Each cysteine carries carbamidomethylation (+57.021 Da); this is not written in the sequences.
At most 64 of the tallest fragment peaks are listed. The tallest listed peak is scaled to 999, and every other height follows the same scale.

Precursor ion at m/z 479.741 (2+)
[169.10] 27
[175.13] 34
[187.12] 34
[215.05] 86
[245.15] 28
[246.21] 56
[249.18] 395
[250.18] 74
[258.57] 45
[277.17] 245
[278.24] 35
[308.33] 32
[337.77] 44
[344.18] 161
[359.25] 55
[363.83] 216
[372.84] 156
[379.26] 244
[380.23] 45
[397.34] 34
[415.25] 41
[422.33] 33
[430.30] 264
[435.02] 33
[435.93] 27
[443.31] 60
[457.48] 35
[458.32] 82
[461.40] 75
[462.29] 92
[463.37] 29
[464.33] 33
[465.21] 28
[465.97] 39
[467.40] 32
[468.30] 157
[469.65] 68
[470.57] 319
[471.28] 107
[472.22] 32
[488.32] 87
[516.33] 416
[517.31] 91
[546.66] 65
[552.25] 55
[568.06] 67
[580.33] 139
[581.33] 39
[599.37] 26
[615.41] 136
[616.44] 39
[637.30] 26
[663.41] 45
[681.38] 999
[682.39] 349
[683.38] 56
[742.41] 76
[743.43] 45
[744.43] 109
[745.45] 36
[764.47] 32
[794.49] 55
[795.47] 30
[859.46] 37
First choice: VDEVHGFR
Confidence: confident, 99%
PTMs: none | Formula: C42H63N13O13 | Theoretical neutral mass: 957.4668 Da | Intensity explained: 41% | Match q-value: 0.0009 | Protein: Dye-decolorizing peroxidase (dyp, I6Y4U9) | Taxon: Mycobacterium tuberculosis | Neutral mass: 957.467 Da | Termini: one end was not made by the enzyme | Order not shown by the fragments: none
Ions assigned:
175.13	y1
379.26	y3
516.33	y4
615.41	y5
744.43	y6
372.84	y6^2
859.46	y7
430.30	y7^2
215.05	b2
344.18	b3
443.31	b4
580.33	b5
637.30	b6
363.83	y6-H2O^2
187.12	a2
415.25	a4
470.57	precursor-H2O^2
380.23	y3+i
517.31	y4+i
581.33	b5+i
616.44	y5+i
745.45	y6+i

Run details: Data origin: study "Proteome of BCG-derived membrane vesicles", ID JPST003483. This one is from Mycobacterium tuberculosis variant bovis BCG. The sample: strain: BCG; material: membrane vesicles; extract: SDS-PAGE in-gel tryptic digest. Proteins were cut into peptides with trypsin. Run on LTQ Orbitrap Velos Pro. Low-resolution MS/MS; allow 0.5 m/z on fragment masses.